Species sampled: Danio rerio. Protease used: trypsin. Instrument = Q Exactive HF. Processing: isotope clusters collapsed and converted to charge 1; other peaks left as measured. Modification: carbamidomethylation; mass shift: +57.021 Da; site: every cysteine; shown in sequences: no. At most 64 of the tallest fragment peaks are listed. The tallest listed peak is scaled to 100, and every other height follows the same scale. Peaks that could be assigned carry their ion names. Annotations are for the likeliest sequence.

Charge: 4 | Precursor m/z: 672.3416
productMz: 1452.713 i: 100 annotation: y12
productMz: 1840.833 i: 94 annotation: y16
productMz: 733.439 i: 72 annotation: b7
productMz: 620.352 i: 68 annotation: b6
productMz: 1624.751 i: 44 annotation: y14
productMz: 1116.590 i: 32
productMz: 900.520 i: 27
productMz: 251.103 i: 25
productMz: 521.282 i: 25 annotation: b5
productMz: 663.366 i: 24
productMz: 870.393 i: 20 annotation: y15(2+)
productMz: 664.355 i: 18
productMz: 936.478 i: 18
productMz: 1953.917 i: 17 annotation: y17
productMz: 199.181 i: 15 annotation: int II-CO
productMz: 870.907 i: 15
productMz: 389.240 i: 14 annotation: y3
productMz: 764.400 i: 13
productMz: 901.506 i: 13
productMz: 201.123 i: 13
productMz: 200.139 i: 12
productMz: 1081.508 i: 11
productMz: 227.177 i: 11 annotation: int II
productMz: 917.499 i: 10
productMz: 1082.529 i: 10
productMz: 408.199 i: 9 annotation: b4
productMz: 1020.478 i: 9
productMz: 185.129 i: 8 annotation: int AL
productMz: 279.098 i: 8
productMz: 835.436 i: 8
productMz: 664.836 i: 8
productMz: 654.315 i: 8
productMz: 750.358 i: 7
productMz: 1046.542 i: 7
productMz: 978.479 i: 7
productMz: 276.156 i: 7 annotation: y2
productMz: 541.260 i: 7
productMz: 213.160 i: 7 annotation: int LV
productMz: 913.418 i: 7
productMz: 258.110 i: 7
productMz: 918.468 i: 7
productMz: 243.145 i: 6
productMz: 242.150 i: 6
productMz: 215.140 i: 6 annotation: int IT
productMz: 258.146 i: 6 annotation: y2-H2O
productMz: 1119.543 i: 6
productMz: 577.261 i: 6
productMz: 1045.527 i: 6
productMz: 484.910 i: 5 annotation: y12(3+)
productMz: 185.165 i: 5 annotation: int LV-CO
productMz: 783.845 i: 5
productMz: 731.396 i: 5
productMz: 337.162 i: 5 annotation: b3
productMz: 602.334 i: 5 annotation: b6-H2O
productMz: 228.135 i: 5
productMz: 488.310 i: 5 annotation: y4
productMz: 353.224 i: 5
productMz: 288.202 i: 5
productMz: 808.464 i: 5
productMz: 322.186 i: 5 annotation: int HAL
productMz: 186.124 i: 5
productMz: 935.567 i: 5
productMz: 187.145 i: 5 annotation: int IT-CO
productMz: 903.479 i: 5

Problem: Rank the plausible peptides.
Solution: AQHALVIITDGDPTDRDNEHVLEK - confident

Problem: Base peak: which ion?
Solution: The ion y12 gives the peak at m/z 1452.713; it corresponds to the last 12 residues (PTDRDNEHVLEK), charge 1+.

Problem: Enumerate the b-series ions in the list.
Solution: b3, b4, b5, b6 and b7.

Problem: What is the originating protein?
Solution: Integrin alpha-D isoform 1 precursor (zmp:0000001082, A0AB13A433), residues 245 to 268.